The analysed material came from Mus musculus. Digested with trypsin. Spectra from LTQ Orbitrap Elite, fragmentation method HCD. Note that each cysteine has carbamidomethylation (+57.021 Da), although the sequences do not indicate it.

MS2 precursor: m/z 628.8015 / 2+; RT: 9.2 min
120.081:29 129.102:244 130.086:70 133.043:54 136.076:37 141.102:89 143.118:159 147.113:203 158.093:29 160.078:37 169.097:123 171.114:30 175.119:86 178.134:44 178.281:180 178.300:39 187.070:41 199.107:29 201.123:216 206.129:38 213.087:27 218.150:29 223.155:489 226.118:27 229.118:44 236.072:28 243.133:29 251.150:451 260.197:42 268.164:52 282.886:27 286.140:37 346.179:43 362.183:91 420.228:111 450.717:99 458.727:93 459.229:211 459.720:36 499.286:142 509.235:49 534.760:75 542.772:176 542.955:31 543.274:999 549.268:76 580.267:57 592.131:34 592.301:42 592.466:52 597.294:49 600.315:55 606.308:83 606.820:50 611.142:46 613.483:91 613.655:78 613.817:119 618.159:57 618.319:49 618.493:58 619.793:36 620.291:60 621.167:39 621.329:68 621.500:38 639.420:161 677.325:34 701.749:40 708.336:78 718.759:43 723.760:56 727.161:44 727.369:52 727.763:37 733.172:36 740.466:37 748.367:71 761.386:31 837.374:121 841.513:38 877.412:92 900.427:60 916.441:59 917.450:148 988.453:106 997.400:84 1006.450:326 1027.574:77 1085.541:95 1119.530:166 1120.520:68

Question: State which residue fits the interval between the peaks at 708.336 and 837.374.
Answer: The observed gap, 129.038, agrees with the residue mass of glutamate (E), 129.043.

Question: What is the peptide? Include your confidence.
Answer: HLEEAQECLK
Conf.: 99%

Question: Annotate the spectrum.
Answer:
m/z 147.113: y1
m/z 260.197: y2
m/z 420.228: y3
m/z 549.268: y4
m/z 677.325: y5
m/z 748.367: y6
m/z 877.412: y7
m/z 1006.450: y8
m/z 1119.530: y9
m/z 251.150: b2
m/z 509.235: b4
m/z 580.267: b5
m/z 708.336: b6
m/z 837.374: b7
m/z 997.400: b8
m/z 129.102: y1-18
m/z 130.086: y1-17
m/z 362.183: b3-18
m/z 223.155: a2
m/z 619.793: precursor-18^2+
m/z 620.291: precursor-17^2+
m/z 133.043: imm. C(cam)